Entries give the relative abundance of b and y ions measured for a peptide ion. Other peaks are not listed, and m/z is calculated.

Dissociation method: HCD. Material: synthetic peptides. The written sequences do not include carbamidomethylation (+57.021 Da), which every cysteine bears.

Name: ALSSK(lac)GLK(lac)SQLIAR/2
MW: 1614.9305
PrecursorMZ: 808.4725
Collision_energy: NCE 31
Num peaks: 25
175.119 36 y1
185.128 34 b2
246.156 34 y2
272.160 19 b3
359.193 4 b4
359.240 19 y3
472.324 14 y4
508.785 1 b9++
559.309 4 b5
600.383 10 y5
616.330 3 b6
629.380 12 y10++
672.896 4 y11++
687.415 53 y6
716.412 2 y12++
729.414 4 b7
772.954 1 y13++
887.531 46 y7
929.530 2 b8
1000.615 18 y8
1016.562 1 b9
1057.636 100 y9
1257.753 13 y10
1344.785 11 y11
1431.817 18 y12

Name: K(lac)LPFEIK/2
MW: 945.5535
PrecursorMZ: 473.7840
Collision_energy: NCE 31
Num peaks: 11
147.113 9 y1
260.197 16 y2
314.207 17 b2
317.184 6 y5++
389.239 8 y3
411.260 1 b3
536.308 6 y4
558.329 1 b4
633.361 100 y5
687.371 2 b5
746.445 6 y6

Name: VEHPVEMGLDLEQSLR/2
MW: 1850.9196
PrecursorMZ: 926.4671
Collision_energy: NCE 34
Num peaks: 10
175.119 100 y1
288.203 6 y2
366.177 40 b3
503.294 10 y4
745.420 19 y6
1030.553 97 y9
1161.593 13 y10
1290.636 11 y11
1389.704 10 y12
1486.757 73 y13

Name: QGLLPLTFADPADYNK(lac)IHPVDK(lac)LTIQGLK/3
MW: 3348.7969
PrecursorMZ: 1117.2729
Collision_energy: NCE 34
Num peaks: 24
147.113 7 y1
186.087 26 b2
299.171 100 b3
317.218 9 y3
412.255 7 b4
445.277 13 y4
509.308 3 b5
558.361 6 y5
642.382 41 y11++
659.409 8 y6
772.493 3 y7
972.609 8 y8
1006.065 2 y16++
1082.557 8 b19++
1087.636 6 y9
1147.623 25 y19++
1186.704 3 y10
1205.137 3 y20++
1224.662 9 b12
1283.757 43 y11
1364.713 3 y23++
1420.816 21 y12
1469.782 3 y25++
1533.900 5 y13

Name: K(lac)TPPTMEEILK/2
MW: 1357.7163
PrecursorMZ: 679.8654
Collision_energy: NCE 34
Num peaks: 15
147.113 27 y1
260.197 8 y2
302.171 20 b2
373.281 3 y3
399.224 4 b3
480.757 17 y8++
502.324 3 y4
529.284 100 y9++
579.807 2 y10++
631.366 3 y5
762.407 8 y6
863.454 12 y7
960.507 46 y8
1057.560 86 y9
1158.608 21 y10

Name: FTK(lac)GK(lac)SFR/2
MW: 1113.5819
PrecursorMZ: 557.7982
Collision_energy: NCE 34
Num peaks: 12
175.119 30 y1
249.123 8 b2
322.187 6 y2
409.219 19 y3
433.740 19 y6++
449.239 2 b3
484.264 6 y7++
506.261 1 b4
609.336 10 y4
666.357 100 y5
866.473 73 y6
967.521 24 y7

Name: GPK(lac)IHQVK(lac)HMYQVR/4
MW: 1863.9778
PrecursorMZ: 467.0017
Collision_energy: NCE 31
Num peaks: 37
155.081 21 b2
274.187 11 y2
283.158 7 y4++
303.174 76 b5++
348.679 12 y5++
355.198 31 b3
367.203 11 b6++
378.203 2 y8+++
390.552 6 b9+++
402.246 55 y3
416.737 1 b7++
417.208 14 y6++
420.889 4 y9+++
466.575 15 y10+++
468.282 35 b4
504.270 17 y11+++
516.795 2 b8++
517.266 21 y7++
565.309 100 y4
566.800 14 y8++
570.975 45 y12+++
585.325 36 b9++
603.326 9 y13+++
605.341 14 b5
630.830 7 y9++
650.845 3 b10++
696.350 43 y5
699.359 28 y10++
732.377 1 b11++
755.901 3 y11++
796.406 4 b12++
832.468 8 b7
833.409 20 y6
855.959 1 y12++
1032.584 11 b8
1132.593 1 y8
1260.652 1 y9